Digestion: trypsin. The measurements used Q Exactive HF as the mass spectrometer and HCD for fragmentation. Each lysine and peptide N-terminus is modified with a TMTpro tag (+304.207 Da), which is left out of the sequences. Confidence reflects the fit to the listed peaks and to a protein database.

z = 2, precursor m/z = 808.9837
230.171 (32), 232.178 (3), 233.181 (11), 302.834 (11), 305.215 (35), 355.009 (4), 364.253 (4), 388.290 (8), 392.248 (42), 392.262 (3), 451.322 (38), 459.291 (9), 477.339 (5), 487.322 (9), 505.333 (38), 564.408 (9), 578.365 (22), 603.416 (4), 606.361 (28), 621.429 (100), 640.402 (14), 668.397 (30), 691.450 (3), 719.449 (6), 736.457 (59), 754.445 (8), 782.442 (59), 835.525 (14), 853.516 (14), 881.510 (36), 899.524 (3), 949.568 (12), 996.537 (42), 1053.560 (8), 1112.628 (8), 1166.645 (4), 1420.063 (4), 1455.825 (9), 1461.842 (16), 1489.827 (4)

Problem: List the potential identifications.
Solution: LSYNVREK
Posterior probability: 85%

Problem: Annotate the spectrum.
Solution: 736.46 [y3+], 782.44 [b4+], 505.33 [b2+], 451.32 [y1+], 881.51 [b5+], 305.22 [intact tag], 668.40 [b3+], 640.40 [a3+], 835.53 [y4+], 853.52 [a5+], 949.57 [y5+], 487.32 [b2-H2O+], 754.45 [a4+], 1112.63 [y6+], 719.45 [y3-NH3+], 477.34 [a2+], 1166.65 [b7+]

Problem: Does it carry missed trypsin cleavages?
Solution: 1, namely after R6.

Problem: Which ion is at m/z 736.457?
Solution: m/z 736.457: y3+, the last 3 residues (REK), charge 1+.

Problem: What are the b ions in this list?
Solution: b2, b3, b4, b5 and b7.